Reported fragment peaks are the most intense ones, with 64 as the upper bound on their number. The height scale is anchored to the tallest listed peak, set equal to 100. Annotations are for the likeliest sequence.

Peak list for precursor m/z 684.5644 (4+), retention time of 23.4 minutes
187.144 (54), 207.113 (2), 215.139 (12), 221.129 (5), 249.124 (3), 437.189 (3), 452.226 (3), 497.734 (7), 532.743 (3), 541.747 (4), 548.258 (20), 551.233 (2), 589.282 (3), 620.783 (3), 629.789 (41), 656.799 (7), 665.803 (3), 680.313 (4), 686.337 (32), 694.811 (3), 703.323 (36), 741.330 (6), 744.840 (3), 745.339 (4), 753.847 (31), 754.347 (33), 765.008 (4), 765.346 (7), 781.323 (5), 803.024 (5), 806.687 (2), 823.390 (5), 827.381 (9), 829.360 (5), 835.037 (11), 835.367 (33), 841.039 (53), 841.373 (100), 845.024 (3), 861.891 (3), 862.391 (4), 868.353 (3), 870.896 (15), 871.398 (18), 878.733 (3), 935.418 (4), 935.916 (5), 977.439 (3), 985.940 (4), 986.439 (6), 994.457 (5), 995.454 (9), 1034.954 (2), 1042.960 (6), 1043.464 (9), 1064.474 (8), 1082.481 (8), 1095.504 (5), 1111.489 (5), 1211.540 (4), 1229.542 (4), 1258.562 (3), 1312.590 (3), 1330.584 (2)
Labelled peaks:
* 452.23 = y(3)+
* 589.28 = y(4)+
* 686.34 = y(5)+
* 823.39 = y(6)+
* 994.46 = y(8)+
* 497.73 = y(8)++
* 1095.50 = y(9)+
* 548.26 = y(9)++
* 1258.56 = y(10)+
* 629.79 = y(10)++
* 703.32 = y(11)++
* 753.85 = y(12)++
* 827.38 = y(13)++
* 870.90 = y(14)++
* 935.42 = y(15)++
* 985.94 = y(16)++
* 1042.96 = y(17)++
* 1111.49 = y(18)++
* 741.33 = y(18)+++
* 765.01 = y(19)+++
* 803.02 = y(20)+++
* 841.04 = y(21)+++
* 878.73 = y(22)+++
* 215.14 = b(2)+
* 995.45 = b(9)+
* 1082.48 = b(10)+
* 541.75 = b(10)++
* 1229.54 = b(11)+
* 665.80 = b(12)++
* 871.40 = b(15)++
* 620.78 = y(10)-H2O++
* 694.81 = y(11)-NH3++
* 744.84 = y(12)-H2O++
* 745.34 = y(12)-NH3++
* 861.89 = y(14)-H2O++
* 977.44 = b(9)-H2O+
* 1064.47 = b(10)-H2O+
* 532.74 = b(10)-H2O++
* 1211.54 = b(11)-H2O+
* 1312.59 = b(12)-H2O+
* 656.80 = b(12)-H2O++
* 862.39 = b(15)-H2O++
* 187.14 = a(2)+
* 680.31 = parent-NH3++++
* 221.13 = FT-CO internal
* 249.12 = FT internal
* 437.19 = NNAH internal
* 754.35 = y(12)++ isotope
* 765.35 = y(19)+++ isotope
* 841.37 = y(21)+++ isotope
* 935.92 = y(15)++ isotope
* 986.44 = y(16)++ isotope
* 1043.46 = y(17)++ isotope
Ranking:
1. TINNAHNTESFTFYTGNHPHNYR: 0.99
Mods: none; Formula: C120H167N37O38; Calculated mass: 2734.2273 Da; Cleavages seen: 19 of 22; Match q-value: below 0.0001; Precursor neutral mass: 2734.228 Da; Residues whose order the peaks leave open: G16-N17, N21-R23

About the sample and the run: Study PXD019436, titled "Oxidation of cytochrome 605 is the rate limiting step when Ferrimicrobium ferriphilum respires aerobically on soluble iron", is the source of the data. The analysed material came from Ferrimicrobium acidiphilum DSM 19497. Sample conditions: strain: DSM 19497; material: cells. Enzymatic digestion was performed using trypsin. Acquisition details: instrument Orbitrap Fusion, fragmentation HCD.